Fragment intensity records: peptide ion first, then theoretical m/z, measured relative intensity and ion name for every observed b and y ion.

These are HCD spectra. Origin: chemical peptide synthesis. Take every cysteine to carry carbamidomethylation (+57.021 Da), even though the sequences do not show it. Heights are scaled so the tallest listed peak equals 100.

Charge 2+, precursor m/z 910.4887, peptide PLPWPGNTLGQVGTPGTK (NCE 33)
147.113	20	y1
211.144	48	b2
308.197	27	b3
402.235	81	y4
503.282	6	y5
560.304	14	y6
659.372	15	y7
663.854	39	y14 2+
805.420	9	y16 2+
844.452	32	y9
957.536	13	y10
1058.584	11	y11
1229.648	17	y13
1326.701	100	y14
1609.833	7	y16

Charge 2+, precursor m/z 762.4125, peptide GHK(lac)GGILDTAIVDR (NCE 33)
175.119	44	y1
195.088	83	b2
290.146	4	y2
389.214	6	y3
395.204	39	b3
395.209	39	y7 2+
452.225	7	b4
502.298	4	y4
508.293	2	y9 2+
509.247	7	b5
573.336	4	y5
622.331	10	b6
674.383	31	y6
733.902	8	y13 2+
735.415	3	b7
789.410	15	y7
850.442	4	b8
902.494	28	y8
1015.578	7	y9
1022.527	9	b10
1072.600	23	y10
1129.621	100	y11
1135.611	2	b11
1329.737	75	y12
1349.706	3	b13

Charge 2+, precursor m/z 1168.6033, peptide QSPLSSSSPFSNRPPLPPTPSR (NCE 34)
175.119	65	y1
313.151	30	b3
359.204	19	y3
600.299	20	b6
654.357	100	y6
961.547	80	y9
1375.660	28	b13